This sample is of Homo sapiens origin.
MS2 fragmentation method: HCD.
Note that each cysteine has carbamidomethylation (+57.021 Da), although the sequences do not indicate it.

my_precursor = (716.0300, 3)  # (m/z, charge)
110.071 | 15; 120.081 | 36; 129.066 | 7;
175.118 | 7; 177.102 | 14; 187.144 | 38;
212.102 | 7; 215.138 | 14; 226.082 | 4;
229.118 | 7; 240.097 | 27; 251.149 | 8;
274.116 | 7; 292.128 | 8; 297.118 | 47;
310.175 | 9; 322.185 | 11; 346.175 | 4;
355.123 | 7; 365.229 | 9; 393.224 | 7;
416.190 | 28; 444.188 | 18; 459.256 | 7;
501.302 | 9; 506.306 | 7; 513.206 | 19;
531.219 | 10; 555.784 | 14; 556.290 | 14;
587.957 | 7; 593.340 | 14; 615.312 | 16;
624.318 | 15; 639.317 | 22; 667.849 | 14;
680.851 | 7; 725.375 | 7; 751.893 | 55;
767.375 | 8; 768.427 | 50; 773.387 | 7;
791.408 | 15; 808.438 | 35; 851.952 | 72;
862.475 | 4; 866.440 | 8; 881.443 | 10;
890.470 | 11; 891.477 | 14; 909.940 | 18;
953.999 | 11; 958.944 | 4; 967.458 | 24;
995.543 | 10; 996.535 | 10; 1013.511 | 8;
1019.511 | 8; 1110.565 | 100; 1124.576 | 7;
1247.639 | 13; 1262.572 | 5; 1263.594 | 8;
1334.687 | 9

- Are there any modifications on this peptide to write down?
  Yes, the peptide carries cyclisation to pyroglutamate on the N-terminus.

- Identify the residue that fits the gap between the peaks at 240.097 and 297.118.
  The distance between the peaks is 57.021, which fits the residue mass of glycine (G), 57.021.

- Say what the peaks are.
  175.12 [y1 +R], 639.32 [y5], 767.38 [y6 +Q], 866.44 [y7 +V], 1013.51 [y8 +F], 1110.57 [y9 +P], 555.78 [y9 2+], 1247.64 [y10 +H], 624.32 [y10 2+], 680.85 [y11 2+ +L], 751.89 [y13 2+ +AA], 808.44 [y14 2+ +L], 851.95 [y15 2+ +S], 954.00 [y17 2+ +GF], 240.10 [b2 +(-17.03)-QQ], 297.12 [b3 +G], 444.19 [b4 +F], 531.22 [b5 +S], 615.31 [y10-H2O 2+], 513.21 [b5-H2O], 881.44 [b9-H2O], 1263.59 [b12-NH3], 212.10 [a2], 416.19 [a4], 251.15 [int. LH], 274.12 [int. GFS-H2O], 292.13 [int. GFS], 322.19 [int. ALH], 393.22 [int. AALH], 110.07 [immonium H], 120.08 [immonium F], 556.29 [y9 2+ 13C]

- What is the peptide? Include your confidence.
  (-17.03)-QQGFSLAALHPFVQPTHER (99%)

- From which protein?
  Raftlin (RFTN1, Q14699), residues 74 to 92.

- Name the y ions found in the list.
  y1, y5, y6, y7, y8, y9, y10, y11, y13, y14, y15 and y17.

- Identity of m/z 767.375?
  The ion at m/z 767.375 is y6, corresponding to the last 6 residues (QPTHER), charge 1+.